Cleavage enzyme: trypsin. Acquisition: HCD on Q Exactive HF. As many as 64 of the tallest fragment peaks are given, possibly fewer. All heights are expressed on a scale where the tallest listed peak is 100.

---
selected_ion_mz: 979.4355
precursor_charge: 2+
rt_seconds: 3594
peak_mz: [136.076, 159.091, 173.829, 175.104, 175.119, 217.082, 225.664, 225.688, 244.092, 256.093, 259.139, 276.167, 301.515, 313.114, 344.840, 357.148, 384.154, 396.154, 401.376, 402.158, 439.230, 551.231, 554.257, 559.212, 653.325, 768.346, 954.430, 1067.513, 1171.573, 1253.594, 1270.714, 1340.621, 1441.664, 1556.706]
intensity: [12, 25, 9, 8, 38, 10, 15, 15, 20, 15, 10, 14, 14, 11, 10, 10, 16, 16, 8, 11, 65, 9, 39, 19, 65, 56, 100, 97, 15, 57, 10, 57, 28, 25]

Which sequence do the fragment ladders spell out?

Precursor m/z 979.4355, charge 2+, neutral mass 1956.856 Da.

With water plus a proton (19.018) as the starting point, the y ladder from the C-terminus reads:
y1 175.119: +156.101 = R
y2 276.167: +101.048 = T
y3 439.230: +163.063 = Y
y4 554.257: +115.027 = D
y5 653.325: +99.068 = V
y6 768.346: +115.021 = D
y7 954.430: +186.084 = W
y8 1067.513: +113.083 = L/I
y9 1253.594: +186.081 = W
y10 1340.621: +87.027 = S
y11 1441.664: +101.043 = T
y12 1556.706: +115.042 = D
MH+ exceeds the last y ion by 401.16, corresponding to residues not identified by this step

b ions, from the N-terminus, starting at a proton (1.007):
b? 244.092: +243.085 = a mass that would fit D + Q, or E + N, or G + W
b? 402.158: +158.066 = a mass that would fit A + S, or G + T

These singly charged ions give only part of the sequence: [243.085 Da][158.066 Da]DTSWLWDVDYTR. Leu and Ile weigh the same, so both are written L.

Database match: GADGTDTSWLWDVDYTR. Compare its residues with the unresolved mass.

GAD weighs 243.086, for the gap of 243.085.
GT weighs 158.069, for the gap of 158.066.
Its calculated mass is 1956.849 Da, and the precursor gives 1956.856.

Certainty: firm
Explained peaks:
954.43,y7
1067.51,y8
653.33,y5
439.23,y3
1340.62,y10
1253.59,y9
768.35,y6
554.26,y4
175.12,y1
1441.66,y11
1556.71,y12
159.09,W immonium
244.09,b3
384.15,b5-H2O
276.17,y2
136.08,Y immonium
402.16,b5
259.14,y2-NH3
217.08,int(TD)